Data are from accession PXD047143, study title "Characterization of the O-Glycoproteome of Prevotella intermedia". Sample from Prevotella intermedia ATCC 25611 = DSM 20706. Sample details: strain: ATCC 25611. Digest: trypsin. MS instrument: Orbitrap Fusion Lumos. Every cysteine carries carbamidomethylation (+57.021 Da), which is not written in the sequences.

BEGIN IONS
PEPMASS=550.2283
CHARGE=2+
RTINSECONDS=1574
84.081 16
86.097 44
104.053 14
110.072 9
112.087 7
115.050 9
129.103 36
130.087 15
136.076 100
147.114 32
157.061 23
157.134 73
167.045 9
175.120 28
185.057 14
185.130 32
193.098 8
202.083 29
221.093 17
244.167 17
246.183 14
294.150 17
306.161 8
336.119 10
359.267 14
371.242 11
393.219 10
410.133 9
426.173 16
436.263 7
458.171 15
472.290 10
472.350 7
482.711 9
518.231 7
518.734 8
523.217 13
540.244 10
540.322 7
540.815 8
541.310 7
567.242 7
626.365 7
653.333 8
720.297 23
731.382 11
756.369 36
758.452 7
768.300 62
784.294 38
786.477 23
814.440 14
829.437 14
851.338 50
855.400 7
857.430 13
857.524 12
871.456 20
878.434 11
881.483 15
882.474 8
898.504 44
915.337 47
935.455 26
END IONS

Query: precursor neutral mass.
M = (m/z − 1.00728) × 2 = 1098.442 Da.

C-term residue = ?
R, arginine.

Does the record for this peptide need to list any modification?
Yep: oxidation on M7.

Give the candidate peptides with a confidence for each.
1. ALMGCNM(+15.99)MR (prob. 85%)
2. ALMGCNMM(+15.99)R (prob. 5%)
The doubt is over which residue is modified.

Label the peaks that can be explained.
m/z 86.097: imm L/I
m/z 104.053: imm M
m/z 112.087: imm R-NH3
m/z 157.134: a2
m/z 175.120: y1
m/z 185.130: b2
m/z 306.161: y2
m/z 426.173: y7-CH4SO++
m/z 458.171: y7++
m/z 518.231: precursor-CH4SO++
m/z 518.734: precursor-CH4SO++ 13C
m/z 567.242: y4
m/z 720.297: y6-CH4SO
m/z 784.294: y6
m/z 851.338: y7-CH4SO
m/z 915.337: y7
Further peaks fit a co-eluting peptide: YGDEQLVM(+15.99)K, 2+, precursor 549.76. Ions: y1 147.114, b2 221.093, y2 294.150, b3 336.119, y3 393.219, y7 878.434, y8 935.455